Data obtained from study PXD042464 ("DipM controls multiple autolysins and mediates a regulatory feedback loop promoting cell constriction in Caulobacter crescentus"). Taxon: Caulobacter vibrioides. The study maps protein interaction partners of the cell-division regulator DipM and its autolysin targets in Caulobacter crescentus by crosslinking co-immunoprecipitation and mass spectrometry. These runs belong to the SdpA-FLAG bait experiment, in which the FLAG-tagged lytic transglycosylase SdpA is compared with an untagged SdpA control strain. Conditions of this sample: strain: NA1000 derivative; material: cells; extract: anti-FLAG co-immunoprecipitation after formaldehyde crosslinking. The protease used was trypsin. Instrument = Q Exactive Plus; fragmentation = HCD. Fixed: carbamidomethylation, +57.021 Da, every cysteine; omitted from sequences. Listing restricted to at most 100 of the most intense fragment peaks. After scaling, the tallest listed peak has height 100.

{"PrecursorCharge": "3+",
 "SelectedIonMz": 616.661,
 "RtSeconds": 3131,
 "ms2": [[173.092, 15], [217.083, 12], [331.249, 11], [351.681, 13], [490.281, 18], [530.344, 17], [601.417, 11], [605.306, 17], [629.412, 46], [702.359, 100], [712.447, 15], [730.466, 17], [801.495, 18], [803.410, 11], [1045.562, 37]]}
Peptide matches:
1) RLFLVTAEDTPDALMR [near certain, 99%]
Matched intensity: 97%; Cleavages seen: 8 of 15; From protein: ACT domain protein (CCNA_01092, A0A0H3C6G6); Location: 25-40; Taxon: Caulobacter vibrioides; Observed mass: 1846.961 Da; Order not fixed by the main ion series: R1-L4, E8-D9, A13-R16
Peak identities: [(490.28, "y(4)"), (605.31, "y(5)"), (702.36, "y(6)"), (351.68, "y(6)++"), (803.41, "y(7)"), (530.34, "b(4)"), (629.41, "b(5)"), (730.47, "b(6)"), (801.50, "b(7)"), (1045.56, "b(9)"), (712.45, "b(6)-H2O"), (601.42, "a(5)"), (173.09, "int. TA"), (217.08, "int. DT")]